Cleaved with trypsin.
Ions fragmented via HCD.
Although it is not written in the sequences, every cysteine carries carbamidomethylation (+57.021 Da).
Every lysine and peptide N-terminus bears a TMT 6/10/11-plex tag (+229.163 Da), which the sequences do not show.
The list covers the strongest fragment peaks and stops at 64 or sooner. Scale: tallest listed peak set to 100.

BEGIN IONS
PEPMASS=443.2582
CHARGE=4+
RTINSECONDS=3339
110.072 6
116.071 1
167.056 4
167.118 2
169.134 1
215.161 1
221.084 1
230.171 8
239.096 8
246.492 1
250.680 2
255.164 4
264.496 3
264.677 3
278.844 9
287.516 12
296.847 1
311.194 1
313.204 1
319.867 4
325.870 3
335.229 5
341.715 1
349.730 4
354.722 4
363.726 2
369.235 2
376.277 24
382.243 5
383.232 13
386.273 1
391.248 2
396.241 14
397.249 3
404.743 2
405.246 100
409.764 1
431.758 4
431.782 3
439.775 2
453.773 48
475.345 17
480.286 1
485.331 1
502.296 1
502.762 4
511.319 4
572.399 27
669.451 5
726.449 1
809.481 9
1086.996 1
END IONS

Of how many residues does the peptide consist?
It contains 12 residues.

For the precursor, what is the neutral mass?
M = (m/z − 1.00728) × 4 = 1769.004 Da.

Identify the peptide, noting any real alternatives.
{"RAAPTT[Phospho]PPPPVK": 0.98}

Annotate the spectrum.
[(230.171, "cleaved tag"), (264.677, "b3^2+"), (313.204, "b4^2+"), (335.229, "y4^2+"), (354.722, "b5-H2O^2+"), (363.726, "b5^2+"), (376.277, "y1"), (386.273, "b1"), (405.246, "b6-H3PO4^2+"), (453.773, "b7-H3PO4^2+"), (475.345, "y2"), (502.296, "b8-H3PO4^2+"), (502.762, "b7^2+"), (511.319, "b3-NH3"), (572.399, "y3"), (669.451, "y4"), (726.449, "b5"), (809.481, "b6-H3PO4")]

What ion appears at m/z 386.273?
The identity of the m/z 386.273 peak is b1: the first residue (R), charge 1+.

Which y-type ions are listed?
y1, y2, y3 and y4.